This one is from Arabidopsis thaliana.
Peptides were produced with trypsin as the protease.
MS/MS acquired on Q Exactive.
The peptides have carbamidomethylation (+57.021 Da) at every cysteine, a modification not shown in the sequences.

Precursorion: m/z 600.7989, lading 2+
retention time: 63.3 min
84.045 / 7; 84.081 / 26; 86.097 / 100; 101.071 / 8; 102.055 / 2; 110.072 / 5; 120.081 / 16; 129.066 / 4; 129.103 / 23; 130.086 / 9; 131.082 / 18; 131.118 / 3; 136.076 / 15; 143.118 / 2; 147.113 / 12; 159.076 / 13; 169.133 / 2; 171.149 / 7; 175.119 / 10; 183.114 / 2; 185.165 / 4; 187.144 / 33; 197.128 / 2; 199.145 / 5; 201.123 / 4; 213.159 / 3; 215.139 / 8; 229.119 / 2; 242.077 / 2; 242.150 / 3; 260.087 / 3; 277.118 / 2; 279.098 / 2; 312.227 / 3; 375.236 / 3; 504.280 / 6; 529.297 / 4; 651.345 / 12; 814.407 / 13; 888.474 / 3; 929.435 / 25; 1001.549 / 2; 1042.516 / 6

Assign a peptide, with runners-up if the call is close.
SAIDYFEVTR - high

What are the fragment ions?
175.119 -> y1, 375.236 -> y3, 504.280 -> y4, 651.345 -> y5, 814.407 -> y6, 929.435 -> y7, 1042.516 -> y8, 159.076 -> b2, 131.082 -> a2, 183.114 -> int VT-18, 201.123 -> int VT, 229.119 -> int ID, 277.118 -> int FE, 279.098 -> int DY, 84.045 -> imm(E-18), 86.097 -> imm(L/I), 102.055 -> imm(E), 120.081 -> imm(F), 136.076 -> imm(Y)

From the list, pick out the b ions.
b2.

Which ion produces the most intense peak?
m/z 86.097: imm(L/I), the immonium ion of leucine or isoleucine.

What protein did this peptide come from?
Fatty alcohol:caffeoyl-CoA acyltransferase (FACT, Q9FFQ7), residues 342 to 351 (not unique: other genes encoding it, 3).

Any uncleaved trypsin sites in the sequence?
None.